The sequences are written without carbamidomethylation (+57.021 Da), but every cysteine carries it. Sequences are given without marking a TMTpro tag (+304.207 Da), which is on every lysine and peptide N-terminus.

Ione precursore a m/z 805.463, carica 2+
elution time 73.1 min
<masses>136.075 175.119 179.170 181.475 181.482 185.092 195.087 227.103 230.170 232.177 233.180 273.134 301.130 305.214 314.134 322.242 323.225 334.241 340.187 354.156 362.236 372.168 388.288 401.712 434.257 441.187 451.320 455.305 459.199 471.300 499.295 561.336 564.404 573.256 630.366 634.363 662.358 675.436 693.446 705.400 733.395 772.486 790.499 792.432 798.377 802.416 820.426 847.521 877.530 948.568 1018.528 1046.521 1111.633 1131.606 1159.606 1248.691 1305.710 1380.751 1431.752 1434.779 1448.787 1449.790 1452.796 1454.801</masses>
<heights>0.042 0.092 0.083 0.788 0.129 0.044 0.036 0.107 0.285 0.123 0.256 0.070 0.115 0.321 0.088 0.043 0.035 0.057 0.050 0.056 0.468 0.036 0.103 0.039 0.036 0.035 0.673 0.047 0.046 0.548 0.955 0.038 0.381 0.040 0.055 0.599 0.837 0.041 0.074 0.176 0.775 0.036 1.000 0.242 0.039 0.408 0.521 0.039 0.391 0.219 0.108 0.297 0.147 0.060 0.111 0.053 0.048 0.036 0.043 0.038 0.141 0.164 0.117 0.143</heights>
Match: GHYASPEIK [0.99]
Intensity explained: 77%
Bonds covered: 8 of 8
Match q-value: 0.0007
Peptide ends: one end was not made by the enzyme
Residues whose order the peaks leave open: none
Fragment annotation: immonium Y (136.08) | internal SP (185.09) | internal PE (227.10) | internal HY-CO (273.13) | internal HY (301.13) | whole tag (305.21) | internal SPE (314.13) | a_1 (334.24) | internal PEI (340.19) | b_1 (362.24) | internal HYA (372.17) | b_5-H2O^2 (401.71) | y_1 (451.32) | internal HYAS (459.20) | a_2 (471.30) | b_2 (499.30) | y_2 (564.40) | a_3 (634.36) | b_3 (662.36) | y_3-H2O (675.44) | y_3 (693.45) | a_4 (705.40) | b_4 (733.40) | y_4-H2O (772.49) | y_4 (790.50) | a_5 (792.43) | b_5-H2O (802.42) | b_5 (820.43) | y_5 (877.53) | y_6 (948.57) | a_7 (1018.53) | b_7 (1046.52) | y_7 (1111.63) | a_8 (1131.61) | b_8 (1159.61) | y_8 (1248.69)

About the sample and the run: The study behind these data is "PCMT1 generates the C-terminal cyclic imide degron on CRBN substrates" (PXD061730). Species in the dataset: Homo sapiens and Mus musculus. The digesting enzyme was trypsin. MS instrument: Orbitrap Eclipse | fragmentation: HCD.